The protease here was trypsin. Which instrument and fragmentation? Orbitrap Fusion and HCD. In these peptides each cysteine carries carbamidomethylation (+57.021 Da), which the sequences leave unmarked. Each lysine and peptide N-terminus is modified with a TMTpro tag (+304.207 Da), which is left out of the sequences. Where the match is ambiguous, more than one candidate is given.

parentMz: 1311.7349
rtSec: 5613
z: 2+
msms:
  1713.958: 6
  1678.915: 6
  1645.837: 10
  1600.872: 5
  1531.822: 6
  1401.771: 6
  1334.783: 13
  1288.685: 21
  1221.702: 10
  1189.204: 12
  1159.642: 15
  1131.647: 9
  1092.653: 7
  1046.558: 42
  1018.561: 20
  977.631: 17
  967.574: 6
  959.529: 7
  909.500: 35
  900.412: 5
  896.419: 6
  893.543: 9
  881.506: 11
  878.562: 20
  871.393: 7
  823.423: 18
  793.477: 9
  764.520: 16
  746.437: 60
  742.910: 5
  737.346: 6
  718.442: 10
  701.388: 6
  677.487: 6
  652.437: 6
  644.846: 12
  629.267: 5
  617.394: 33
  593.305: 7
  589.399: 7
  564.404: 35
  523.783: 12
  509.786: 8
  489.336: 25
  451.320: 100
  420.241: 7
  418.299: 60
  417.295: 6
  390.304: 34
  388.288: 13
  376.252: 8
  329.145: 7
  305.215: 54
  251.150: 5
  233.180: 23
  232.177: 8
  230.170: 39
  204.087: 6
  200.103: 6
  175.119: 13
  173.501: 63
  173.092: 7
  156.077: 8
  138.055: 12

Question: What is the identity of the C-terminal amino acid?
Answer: Lysine, i.e. K.

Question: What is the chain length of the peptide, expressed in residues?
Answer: The peptide is 17 residues long.

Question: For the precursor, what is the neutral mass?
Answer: The expression (m/z − 1.00728) × 2 evaluates to 2621.455 Da.

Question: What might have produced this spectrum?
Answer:
1) IAQEYHLELEDVNSLLK, probability 99%

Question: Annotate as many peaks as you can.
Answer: 200.103 = AQ internal, 251.150 = HL internal, 305.215 = whole tag, 329.145 = AQE internal, 390.304 = a1, 418.299 = b1, 451.320 = y1, 489.336 = b2, 564.404 = y2, 589.399 = a3, 617.394 = b3, 644.846 = b8 2+, 677.487 = y3, 701.388 = b9 2+, 718.442 = a4, 746.437 = b4, 764.520 = y4, 823.423 = b11 2+, 878.562 = y5, 881.506 = a5, 909.500 = b5, 977.631 = y6, 1018.561 = a6, 1046.558 = b6, 1092.653 = y7, 1131.647 = a7, 1159.642 = b7, 1221.702 = y8, 1288.685 = b8, 1334.783 = y9, 1401.771 = b9, 1645.837 = b11, 1713.958 = y12

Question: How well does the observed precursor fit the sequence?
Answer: The calculated m/z is 1311.7354, so the error is -0.3 ppm.

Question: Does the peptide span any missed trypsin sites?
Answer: No site was missed.